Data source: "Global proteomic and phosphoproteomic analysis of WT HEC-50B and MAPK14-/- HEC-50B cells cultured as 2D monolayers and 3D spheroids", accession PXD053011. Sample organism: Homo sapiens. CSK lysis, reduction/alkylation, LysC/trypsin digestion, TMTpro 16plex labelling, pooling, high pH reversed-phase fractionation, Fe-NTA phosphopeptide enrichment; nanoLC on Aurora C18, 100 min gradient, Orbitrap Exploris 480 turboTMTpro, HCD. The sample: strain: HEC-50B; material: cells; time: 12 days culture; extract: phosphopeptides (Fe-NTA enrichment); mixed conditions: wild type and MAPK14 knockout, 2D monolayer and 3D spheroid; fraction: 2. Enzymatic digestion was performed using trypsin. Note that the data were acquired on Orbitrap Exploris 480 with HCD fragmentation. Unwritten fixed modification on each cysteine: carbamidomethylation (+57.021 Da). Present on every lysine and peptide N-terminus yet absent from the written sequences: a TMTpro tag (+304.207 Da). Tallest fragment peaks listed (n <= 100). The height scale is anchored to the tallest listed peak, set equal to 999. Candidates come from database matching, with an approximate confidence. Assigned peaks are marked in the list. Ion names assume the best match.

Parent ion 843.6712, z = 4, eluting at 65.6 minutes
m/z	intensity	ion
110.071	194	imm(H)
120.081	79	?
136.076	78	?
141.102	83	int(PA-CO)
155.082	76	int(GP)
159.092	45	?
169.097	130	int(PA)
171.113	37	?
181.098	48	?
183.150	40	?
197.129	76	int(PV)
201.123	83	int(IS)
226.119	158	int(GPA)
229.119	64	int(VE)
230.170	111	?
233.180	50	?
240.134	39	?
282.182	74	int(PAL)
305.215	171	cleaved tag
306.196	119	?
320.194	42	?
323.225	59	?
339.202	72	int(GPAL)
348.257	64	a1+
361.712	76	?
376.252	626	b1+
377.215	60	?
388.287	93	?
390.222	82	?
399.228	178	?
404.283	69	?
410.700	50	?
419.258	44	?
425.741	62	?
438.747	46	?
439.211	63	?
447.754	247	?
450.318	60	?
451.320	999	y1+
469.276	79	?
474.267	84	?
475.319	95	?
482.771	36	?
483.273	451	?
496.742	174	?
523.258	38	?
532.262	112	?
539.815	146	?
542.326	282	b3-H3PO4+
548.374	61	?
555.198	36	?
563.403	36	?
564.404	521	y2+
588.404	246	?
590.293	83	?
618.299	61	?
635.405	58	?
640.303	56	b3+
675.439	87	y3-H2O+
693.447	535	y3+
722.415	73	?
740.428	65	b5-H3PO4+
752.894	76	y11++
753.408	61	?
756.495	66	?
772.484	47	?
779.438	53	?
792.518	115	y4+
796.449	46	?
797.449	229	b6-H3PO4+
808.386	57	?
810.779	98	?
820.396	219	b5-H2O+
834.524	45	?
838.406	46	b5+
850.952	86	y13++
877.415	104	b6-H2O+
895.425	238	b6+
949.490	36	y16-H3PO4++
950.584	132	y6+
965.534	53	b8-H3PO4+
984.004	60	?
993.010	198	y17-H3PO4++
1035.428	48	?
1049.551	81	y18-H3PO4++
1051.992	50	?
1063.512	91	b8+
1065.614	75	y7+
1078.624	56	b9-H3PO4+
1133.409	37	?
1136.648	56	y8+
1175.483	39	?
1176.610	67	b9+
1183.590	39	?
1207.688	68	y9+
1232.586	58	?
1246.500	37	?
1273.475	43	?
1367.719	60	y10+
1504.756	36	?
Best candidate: APS[+79.9663]PTGPALISGAS[+79.9663]PVHCAADGTVELK
Reliability: very likely
Other contenders: APS[+79.9663]PTGPALIS[+79.9663]GASPVHCAADGTVELK (long shot)
Modifications: phosphorylation on S3 and phosphorylation on S14
Chemical formula: C128[13C]14H235N33[15N]4O50P2S
Error: +0.8 ppm
Intensity explained: 58%
Backbone bonds with an ion: 17 of 26
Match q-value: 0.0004
Protein: Putative Polycomb group protein ASXL2 (ASXL2, Q76L83)
Location: 832-858
Organism: Homo sapiens
Neutral mass: 3370.656 Da
Residues the ladder does not order: P2-S3, P4-T5, P7-A8, I10-S14, P15-V16, G22-T23